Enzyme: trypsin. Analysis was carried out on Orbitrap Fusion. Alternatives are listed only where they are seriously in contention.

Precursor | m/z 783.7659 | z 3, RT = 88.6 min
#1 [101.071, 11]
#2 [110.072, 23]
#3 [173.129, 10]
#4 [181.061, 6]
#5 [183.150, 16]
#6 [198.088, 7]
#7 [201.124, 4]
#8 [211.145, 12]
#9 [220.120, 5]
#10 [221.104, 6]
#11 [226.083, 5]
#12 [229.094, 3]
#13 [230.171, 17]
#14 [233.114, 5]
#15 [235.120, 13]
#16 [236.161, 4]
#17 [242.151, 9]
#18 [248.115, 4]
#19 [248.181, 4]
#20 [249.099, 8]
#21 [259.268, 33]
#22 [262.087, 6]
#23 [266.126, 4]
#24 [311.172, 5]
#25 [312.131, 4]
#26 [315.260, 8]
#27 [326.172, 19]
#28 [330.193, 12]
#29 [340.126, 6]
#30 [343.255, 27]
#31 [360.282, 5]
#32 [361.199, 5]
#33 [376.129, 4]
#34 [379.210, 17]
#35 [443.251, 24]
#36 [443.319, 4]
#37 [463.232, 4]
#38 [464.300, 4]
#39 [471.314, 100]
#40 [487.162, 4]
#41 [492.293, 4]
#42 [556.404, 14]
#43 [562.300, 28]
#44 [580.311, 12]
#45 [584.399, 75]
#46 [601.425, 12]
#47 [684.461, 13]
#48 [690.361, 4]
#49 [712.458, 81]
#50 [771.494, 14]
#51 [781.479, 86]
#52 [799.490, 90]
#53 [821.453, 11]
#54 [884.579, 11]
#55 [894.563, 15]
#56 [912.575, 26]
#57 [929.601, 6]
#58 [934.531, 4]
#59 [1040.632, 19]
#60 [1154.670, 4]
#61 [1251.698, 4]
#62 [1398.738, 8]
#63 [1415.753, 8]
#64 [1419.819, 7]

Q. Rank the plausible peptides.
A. {"[+229.1629]-LQLQSLQNNM[+15.9949]ILQHPLDV": "99%"}

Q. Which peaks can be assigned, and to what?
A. imm Q 101.071, imm H 110.072, int(SL-CO) 173.129, int(PL-CO) 183.150, int(SL) 201.124, int(PL) 211.145, int(NN) 229.094, cleaved tag 230.171, y(2) 233.114, int(HP) 235.120, int(QL) 242.151, int(NM[+15.9949]) 262.087, int(QH) 266.126, a(1) 315.260, int(PLD) 326.172, b(1) 343.255, int(NNM[+15.9949]) 376.129, int(LQH) 379.210, y(4) 443.251, a(2) 443.319, int(HPLD) 463.232, b(2) 471.314, int(ILQH) 492.293, a(3) 556.404, y(5)-H2O 562.300, y(5) 580.311, b(3) 584.399, a(4) 684.461, y(6)-H2O 690.361, b(4) 712.458, a(5) 771.494, b(5)-H2O 781.479, b(5) 799.490, y(7) 821.453, a(6) 884.579, b(6)-H2O 894.563, b(6) 912.575, y(8) 934.531, b(7) 1040.632, b(8) 1154.670, b(9)-NH3 1251.698, b(10)-NH3 1398.738, b(10) 1415.753

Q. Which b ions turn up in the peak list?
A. b1, b2, b3, b4, b5, b6, b7, b8 and b10.